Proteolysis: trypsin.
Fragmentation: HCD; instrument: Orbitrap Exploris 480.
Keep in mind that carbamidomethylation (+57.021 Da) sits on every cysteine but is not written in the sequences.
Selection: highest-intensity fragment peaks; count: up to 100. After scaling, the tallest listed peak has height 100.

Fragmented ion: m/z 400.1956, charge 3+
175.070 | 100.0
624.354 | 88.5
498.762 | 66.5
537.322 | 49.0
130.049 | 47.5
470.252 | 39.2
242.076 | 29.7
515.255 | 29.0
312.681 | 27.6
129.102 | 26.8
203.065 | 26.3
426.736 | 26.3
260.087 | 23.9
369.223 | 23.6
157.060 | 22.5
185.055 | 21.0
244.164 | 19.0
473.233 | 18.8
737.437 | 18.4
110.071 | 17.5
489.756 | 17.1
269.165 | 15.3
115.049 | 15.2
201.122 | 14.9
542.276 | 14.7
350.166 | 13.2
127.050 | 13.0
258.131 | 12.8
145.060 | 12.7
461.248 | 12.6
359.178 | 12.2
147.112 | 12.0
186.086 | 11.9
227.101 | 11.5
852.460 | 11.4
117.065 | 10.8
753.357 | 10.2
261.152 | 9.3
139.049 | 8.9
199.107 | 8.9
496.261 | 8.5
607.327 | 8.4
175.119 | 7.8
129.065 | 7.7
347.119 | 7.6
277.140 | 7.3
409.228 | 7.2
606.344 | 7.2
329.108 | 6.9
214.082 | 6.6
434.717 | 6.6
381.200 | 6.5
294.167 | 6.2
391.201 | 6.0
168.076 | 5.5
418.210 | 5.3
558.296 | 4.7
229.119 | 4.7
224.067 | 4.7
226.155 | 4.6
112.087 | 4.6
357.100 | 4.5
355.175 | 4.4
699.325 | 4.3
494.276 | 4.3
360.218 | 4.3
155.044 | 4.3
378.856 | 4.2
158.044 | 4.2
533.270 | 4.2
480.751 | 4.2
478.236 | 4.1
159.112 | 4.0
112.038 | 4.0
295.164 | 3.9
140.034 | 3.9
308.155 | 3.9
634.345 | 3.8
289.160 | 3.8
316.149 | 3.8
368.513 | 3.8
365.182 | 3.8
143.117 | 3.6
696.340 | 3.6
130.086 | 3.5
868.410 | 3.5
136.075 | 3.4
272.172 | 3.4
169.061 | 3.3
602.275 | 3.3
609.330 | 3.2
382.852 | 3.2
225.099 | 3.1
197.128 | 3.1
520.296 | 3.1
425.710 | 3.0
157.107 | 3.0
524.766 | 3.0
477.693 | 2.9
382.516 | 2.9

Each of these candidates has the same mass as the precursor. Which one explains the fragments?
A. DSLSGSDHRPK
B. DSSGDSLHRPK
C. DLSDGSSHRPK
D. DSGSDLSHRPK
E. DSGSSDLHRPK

D, sequence DSGSDLSHRPK.

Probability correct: 99%
Ions assigned: imm(H) at 110.07; imm(R-NH3) at 112.09; int(SG-CO) at 117.07; int(SG-H2O) at 127.05; y1-H2O at 129.10; y1-NH3 at 130.09; int(SG) at 145.06; y1 at 147.11; a2 at 175.07; b2-H2O at 185.06; int(LS) at 201.12; b2 at 203.07; int(SH) at 225.10; y2-H2O at 226.16; int(DL) at 229.12; b3-H2O at 242.08; y2 at 244.16; b3 at 260.09; y4 2+ at 269.17; int(HR) at 294.17; y5 2+ at 312.68; int(SDL) at 316.15; b4-H2O at 329.11; b4 at 347.12; y6-H2O 2+ at 360.22; y6 2+ at 369.22; int(SHR) at 381.20; y7 2+ at 426.74; y8-H2O 2+ at 461.25; y8 2+ at 470.25; y9-H2O 2+ at 489.76; y9 2+ at 498.76; y4-NH3 at 520.30; y10-H2O 2+ at 533.27; y4 at 537.32; y10 2+ at 542.28; y5-H2O at 606.34; y5-NH3 at 607.33; y5 at 624.35; y6 at 737.44; y7 at 852.46